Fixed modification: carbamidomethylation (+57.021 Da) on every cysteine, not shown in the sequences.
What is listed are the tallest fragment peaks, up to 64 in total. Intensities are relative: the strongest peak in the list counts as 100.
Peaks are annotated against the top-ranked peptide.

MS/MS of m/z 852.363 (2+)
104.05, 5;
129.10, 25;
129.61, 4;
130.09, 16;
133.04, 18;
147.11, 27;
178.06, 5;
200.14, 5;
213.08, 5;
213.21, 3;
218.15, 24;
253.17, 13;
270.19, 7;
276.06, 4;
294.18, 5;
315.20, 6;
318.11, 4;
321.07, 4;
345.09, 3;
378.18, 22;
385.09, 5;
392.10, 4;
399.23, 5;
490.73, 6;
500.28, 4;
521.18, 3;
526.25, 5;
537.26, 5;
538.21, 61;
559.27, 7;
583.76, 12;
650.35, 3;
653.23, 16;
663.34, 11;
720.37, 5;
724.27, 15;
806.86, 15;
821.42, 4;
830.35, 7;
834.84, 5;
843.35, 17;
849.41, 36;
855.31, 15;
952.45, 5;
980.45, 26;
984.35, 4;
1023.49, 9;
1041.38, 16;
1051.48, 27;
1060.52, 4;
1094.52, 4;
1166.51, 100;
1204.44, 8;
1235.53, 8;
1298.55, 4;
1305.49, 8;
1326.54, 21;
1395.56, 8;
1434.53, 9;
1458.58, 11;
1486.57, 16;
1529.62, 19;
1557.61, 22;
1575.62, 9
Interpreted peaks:
y1	147.11
y2	218.15
y3	378.18
y4	538.21
y5	653.23
y6	724.27
y7	855.31
y8	984.35
y9	1041.38
y10	1204.44
y11	1305.49
y12	1434.53
b2	270.19
b3	399.23
b4	500.28
b5	663.34
b6	720.37
b7	849.41
b8	980.45
b8(2+)	490.73
b9	1051.48
b9(2+)	526.25
b10	1166.51
b10(2+)	583.76
b11	1326.54
b12	1486.57
b13	1557.61
y1-18	129.10
y1-17	130.09
y2-18	200.14
b2-17	253.17
a7	821.42
a8	952.45
a9	1023.49
a11	1298.55
a12	1458.58
a13	1529.62
prec-18(2+)	843.35
DC internal	276.06
GEM internal	318.11
CC internal	321.07
CCA internal	392.10
imm. M	104.05
imm. C(cam)	133.04
Best candidate: LRETYGEMADCCAK
Probability: 0.99
Explained intensity: 86% | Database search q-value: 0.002 | Protein: Albumin (ALB, P02768) | Protein positions: 104-117 | Observed mass: 1702.711 Da | Termini: one end was not made by the enzyme

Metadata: Species of origin: Homo sapiens. Sample details: material: right atrium biopsy; clinical group: mitral valve regurgitation; fraction: 8. The proteins had been digested by trypsin. Acquired on Q Exactive with HCD.